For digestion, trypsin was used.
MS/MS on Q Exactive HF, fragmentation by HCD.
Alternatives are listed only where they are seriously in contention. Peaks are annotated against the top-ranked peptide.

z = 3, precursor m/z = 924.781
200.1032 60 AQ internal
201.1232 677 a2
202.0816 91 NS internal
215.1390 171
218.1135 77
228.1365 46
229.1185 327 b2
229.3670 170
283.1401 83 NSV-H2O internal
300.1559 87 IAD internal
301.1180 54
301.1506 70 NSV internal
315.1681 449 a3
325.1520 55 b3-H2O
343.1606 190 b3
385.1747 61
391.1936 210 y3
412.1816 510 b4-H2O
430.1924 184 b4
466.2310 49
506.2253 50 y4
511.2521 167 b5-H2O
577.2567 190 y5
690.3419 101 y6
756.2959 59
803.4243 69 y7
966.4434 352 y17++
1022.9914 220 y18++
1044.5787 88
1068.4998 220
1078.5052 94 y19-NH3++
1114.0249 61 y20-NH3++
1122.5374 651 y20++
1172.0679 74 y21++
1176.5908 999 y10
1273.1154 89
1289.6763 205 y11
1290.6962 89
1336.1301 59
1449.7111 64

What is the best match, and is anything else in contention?
DINSVAQLSNC(cam)GSHLPFEIIADTDR
Match probability: 0.99